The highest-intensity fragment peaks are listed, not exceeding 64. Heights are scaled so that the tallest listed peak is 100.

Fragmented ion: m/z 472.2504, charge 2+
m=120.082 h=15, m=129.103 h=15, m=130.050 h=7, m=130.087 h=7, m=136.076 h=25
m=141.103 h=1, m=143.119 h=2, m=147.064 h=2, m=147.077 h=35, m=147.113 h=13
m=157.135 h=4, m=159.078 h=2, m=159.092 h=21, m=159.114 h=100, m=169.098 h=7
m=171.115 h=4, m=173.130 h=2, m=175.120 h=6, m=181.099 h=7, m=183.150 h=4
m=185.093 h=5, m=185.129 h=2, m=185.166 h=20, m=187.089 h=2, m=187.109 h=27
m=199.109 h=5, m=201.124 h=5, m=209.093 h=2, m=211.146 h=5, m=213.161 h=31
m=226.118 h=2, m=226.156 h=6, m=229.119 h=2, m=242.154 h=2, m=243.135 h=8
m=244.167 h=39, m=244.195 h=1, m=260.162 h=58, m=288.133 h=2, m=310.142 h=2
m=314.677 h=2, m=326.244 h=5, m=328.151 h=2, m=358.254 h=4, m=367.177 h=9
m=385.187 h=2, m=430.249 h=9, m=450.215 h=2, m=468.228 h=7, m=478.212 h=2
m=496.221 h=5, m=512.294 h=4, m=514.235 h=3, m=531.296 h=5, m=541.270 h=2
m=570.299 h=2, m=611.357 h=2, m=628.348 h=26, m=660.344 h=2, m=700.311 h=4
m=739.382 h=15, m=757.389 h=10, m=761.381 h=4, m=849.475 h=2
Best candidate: SVEPTWPK (confident)
Precursor mass error: +5.5 ppm; Explained intensity: 54%; Backbone bonds with an ion: 6 of 7; Precursor neutral mass: 942.486 Da; Order not shown by the fragments: S1-V2
Peak annotations: 129.10 y1-H2O, 130.09 y1-NH3, 147.11 y1, 159.09 Imm-W, 159.11 a2, 169.10 b2-H2O, 171.12 internal PT-CO, 181.10 internal PT-H2O, 187.11 b2, 199.11 internal PT, 201.12 internal VE-CO, 226.16 y2-H2O, 229.12 internal VE, 244.17 y2, 310.14 internal EPT-H2O, 314.68 y5 2+, 328.15 internal EPT, 367.18 internal PTW-H2O, 385.19 internal PTW, 430.25 y3, 514.24 internal EPTW, 531.30 y4, 628.35 y5, 739.38 y6-H2O, 757.39 y6

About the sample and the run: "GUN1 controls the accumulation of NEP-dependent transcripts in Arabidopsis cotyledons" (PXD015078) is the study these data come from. Taxon: Arabidopsis thaliana. The sample: strain: Col-0; genotype: wild type; material: seedlings (cotyledons); treatment: none (no lincomycin); time: 6 days after sowing; extract: soluble protein fraction. Digested with trypsin. The experiment used Q Exactive as its mass spectrometer.